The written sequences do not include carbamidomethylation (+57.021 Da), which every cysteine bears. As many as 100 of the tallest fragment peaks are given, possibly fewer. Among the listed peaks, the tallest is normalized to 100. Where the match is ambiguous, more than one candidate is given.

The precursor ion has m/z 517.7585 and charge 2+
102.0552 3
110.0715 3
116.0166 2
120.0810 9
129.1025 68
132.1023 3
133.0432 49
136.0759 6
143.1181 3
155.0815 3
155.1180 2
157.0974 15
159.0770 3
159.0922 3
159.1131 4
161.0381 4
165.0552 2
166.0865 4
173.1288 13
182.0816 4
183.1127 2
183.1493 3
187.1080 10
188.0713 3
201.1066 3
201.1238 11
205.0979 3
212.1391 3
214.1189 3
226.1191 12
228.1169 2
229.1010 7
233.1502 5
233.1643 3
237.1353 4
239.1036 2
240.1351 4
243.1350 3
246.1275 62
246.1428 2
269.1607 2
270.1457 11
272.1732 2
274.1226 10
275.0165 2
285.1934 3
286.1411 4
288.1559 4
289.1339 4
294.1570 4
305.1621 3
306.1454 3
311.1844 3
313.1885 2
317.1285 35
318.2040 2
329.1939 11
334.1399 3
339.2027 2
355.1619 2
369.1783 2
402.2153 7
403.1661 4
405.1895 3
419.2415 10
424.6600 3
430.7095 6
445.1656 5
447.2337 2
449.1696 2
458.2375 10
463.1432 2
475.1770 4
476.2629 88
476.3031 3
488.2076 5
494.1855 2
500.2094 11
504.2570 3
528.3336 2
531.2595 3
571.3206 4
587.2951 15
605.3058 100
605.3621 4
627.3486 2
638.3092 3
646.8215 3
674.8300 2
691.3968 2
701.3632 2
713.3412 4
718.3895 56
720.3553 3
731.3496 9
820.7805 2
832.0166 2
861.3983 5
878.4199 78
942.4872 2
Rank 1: GVCIEGPRF
Chance of being right: 99%
PTMs: only the fixed ones
Elemental formula: C45H71N13O13S
Error: +0.9 ppm
Matched intensity: 69%
Backbone bonds with an ion: 6 of 8
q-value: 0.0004
Protein match: S-methyl-5'-thioadenosine phosphorylase (B0228.7, Q09438)
Position in protein: 161-169
Species: Caenorhabditis elegans
Observed mass: 1033.502 Da
Fragment assignments:
* 102.0552 = Imm-E
* 120.0810 = Imm-F
* 129.1025 = a2+
* 133.0432 = Imm-C(cam)
* 155.0815 = internal-GP
* 157.0974 = b2+
* 166.0865 = y1+
* 243.1350 = internal-IE
* 246.1275 = internal-CI-CO
* 274.1226 = internal-CI
* 289.1339 = a3+
* 305.1621 = y2-NH3+
* 311.1844 = internal-GPR
* 317.1285 = b3+
* 402.2153 = y3-NH3+
* 403.1661 = internal-CIE
* 419.2415 = y3+
* 430.7095 = y7-H2O++
* 476.2629 = y4+
* 587.2951 = y5-H2O+
* 605.3058 = y5+
* 701.3632 = y6-NH3+
* 718.3895 = y6+
* 861.3983 = y7-NH3+
* 878.4199 = y7+

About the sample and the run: Organism(s): Caenorhabditis elegans. Sample conditions: strain: syp-4::ha(ie29); gfp::cosa-1(meIs8); genotype: HA-tagged SYP-4, GFP-tagged COSA-1; material: meiotic nuclei from germline; time: young adult (48 hours after L1); medium: peptone-enriched nematode growth medium with E. coli OP50; treatment: bait: anti-HA antibody (SYP-4::HA); extract: anti-HA immunoprecipitation, in-gel digestion. Proteins were proteolysed with chymotrypsin.